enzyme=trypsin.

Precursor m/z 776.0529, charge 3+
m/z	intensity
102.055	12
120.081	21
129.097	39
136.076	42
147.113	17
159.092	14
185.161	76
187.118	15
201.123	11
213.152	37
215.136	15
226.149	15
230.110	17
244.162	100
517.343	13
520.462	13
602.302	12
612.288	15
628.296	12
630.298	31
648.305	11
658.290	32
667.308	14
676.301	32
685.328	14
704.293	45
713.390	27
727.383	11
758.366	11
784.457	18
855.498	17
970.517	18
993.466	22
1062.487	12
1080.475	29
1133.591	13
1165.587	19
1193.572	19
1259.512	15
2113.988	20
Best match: VLENTEIGDSIYDAAGAELVPK and a sodium ion in place of a proton (+21.982 Da), position not fixed by the fragments
Match probability: 40%
Not ruled out: none of these (60%)
Measured neutral mass: 2325.137 Da
Explained peaks: 147.113 is y1, 244.162 is y2, 784.457 is y8, 855.498 is y9, 970.517 is y10, 1133.591 is y11, 2113.988 is y20, 993.466 is b9, 1080.475 is b10, 1193.572 is b11, 1062.487 is b10-18, 102.055 is E immonium, 136.076 is Y immonium